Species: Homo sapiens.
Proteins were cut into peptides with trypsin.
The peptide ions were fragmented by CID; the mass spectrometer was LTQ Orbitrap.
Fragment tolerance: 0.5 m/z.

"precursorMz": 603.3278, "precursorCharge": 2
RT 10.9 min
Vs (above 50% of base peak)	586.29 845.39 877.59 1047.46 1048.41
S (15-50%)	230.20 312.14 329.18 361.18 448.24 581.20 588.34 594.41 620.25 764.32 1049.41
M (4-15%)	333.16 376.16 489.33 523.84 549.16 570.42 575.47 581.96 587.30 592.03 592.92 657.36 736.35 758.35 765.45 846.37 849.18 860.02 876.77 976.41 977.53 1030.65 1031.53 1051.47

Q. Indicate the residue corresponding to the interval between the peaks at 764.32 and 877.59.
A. It works out to 113.27, which fits leucine or isoleucine (L/I) (residue mass 113.08).

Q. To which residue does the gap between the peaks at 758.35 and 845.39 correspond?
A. The gap amounts to 87.04; the matching residue is serine (S) at residue mass 87.03.

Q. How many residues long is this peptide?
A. Residues: 9.

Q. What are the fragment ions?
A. y3 = 329.18, y5 = 570.42, y6 = 657.36, y7 = 758.35, y8 = 845.39, b1 = 361.18, b2 = 448.24, b3 = 549.16, b5 = 764.32, b6 = 877.59, b8 = 1031.53, y3-17 = 312.14, a1 = 333.16, a5 = 736.35, p-18^2 = 594.41, b5 iso1 = 765.45, y8 iso1 = 846.37

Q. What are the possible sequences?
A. [+229.1629]-MSTSQIPGR (prob. 99%)

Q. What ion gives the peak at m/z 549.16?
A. You are looking at b3 at m/z 549.16, which corresponds to the first 3 residues (MST), charge 1+.